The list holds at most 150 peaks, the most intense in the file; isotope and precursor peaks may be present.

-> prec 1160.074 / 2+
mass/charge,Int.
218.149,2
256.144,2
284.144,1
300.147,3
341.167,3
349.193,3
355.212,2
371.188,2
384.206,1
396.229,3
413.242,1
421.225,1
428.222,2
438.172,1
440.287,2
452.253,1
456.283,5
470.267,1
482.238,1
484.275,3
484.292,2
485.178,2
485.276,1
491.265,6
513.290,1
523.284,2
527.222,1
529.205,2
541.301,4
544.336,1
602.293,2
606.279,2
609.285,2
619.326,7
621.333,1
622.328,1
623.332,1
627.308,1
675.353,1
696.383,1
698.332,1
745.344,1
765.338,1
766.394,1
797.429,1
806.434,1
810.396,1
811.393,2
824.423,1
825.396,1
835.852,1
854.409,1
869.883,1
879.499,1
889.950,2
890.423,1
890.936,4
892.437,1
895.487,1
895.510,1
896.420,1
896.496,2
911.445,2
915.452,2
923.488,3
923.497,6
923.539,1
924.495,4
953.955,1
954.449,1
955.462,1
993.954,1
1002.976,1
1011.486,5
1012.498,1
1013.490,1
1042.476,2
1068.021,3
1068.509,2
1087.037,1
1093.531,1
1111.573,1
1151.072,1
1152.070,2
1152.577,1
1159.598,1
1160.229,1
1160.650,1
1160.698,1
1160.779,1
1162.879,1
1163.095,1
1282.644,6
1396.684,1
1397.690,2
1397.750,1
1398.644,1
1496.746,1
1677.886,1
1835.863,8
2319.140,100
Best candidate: AILDAGPWVDGNVTSGFQAAMAK
Probability correct: 99%
Runners-up: -
Elemental formula: C103H159N27O32S; Intensity explained: 63%; Cleavages seen: 13 of 22; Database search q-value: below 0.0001; From protein: PKHD-type hydroxylase CC_0027 (CC_0027, Q9AC39); Residues: 19-41
Fragment annotation: y2 +AK at 218.149, y3 +M at 349.193, y5 +AA at 491.265, y6 +Q at 619.326, y7 +F at 766.394, y10 +TSG at 1011.486, y18 at 1835.863, y19^2+ +A at 953.955, y21^2+ +LD at 1068.021, b4 at 413.242, b5 +A at 484.275, b6 +G at 541.301, b8 +PW at 824.423, b9 +V at 923.497, b15 at 1496.746, y6-NH3 at 602.293, y9-H2O at 892.437, y11-NH3 at 1093.531, y20-NH3^2+ at 1002.976, b6-H2O at 523.284, b8-H2O at 806.434, a5 at 456.283, a9 at 895.510, precursor-H2O^2+ at 1151.072, precursor at 2319.140, b5 isotope at 485.276, b9 isotope at 924.495, y19^2+ isotope at 954.449, y10 isotope at 1012.498

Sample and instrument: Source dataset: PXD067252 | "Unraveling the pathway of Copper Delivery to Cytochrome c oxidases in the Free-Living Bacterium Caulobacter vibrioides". The biological source of the sample is Caulobacter vibrioides NA1000. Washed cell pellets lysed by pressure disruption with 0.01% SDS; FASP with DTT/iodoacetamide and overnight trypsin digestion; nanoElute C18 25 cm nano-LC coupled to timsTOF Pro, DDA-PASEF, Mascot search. The sample: strain: NA1000; material: whole cells. Protein digestion was performed with trypsin. For these measurements the instrument was timsTOF Pro.